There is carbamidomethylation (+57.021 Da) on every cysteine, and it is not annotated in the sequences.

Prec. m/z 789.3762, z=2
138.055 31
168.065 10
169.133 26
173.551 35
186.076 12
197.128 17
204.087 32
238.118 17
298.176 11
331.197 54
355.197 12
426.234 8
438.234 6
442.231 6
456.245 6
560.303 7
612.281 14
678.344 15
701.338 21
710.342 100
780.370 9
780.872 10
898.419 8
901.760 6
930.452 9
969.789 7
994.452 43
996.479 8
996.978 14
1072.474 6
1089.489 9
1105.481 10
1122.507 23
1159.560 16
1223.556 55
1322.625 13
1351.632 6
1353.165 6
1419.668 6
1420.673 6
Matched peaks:
169.133,PV-CO internal
197.128,PV internal
238.118,b3-H2O
298.176,TPV internal
331.197,y3
355.197,b4
426.234,PVTQ internal
438.234,b5-H2O
442.231,y4-NH3
456.245,b5
560.303,y5
612.281,y11++
678.344,y13-CH4SO++
701.338,y13-H2O++
710.342,y13++
780.370,precursor-H2O++
780.872,precursor-H2O++ 13C
930.452,y9-CH4SO
994.452,y9
1105.481,y10-NH3
1122.507,y10
1159.560,y11-CH4SO
1223.556,y11
1322.625,y12
1419.668,y13
1420.673,y13 13C
Candidates, best first:
- GTPVTQGM[Oxidation]ETTQPSK (99%)
Formula: C64H108N18O26S
Calculated mass: 1576.7403 Da
Mass error: -1.5 ppm
Bond coverage: 7 of 14
Measured neutral mass: 1576.738 Da
Termini: one end was not made by the enzyme
Order not fixed by the main ion series: G1-T2, G7-T10, T11-Q12, P13-K15

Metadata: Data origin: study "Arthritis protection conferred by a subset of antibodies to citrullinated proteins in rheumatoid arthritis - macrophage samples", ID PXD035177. The sample was prepared from Mus musculus. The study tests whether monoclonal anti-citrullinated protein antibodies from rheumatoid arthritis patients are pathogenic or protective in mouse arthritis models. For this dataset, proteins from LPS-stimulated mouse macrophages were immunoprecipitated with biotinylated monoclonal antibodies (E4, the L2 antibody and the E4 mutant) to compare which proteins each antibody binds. Recorded for this sample: material: macrophage protein extract; treatment: LPS stimulation overnight; dose: 500 ng/ml LPS; extract: immunoprecipitation with biotinylated monoclonal antibody. The enzyme used for digestion was trypsin. The fragmentation method was HCD, and the measurements were made on Orbitrap Fusion Lumos.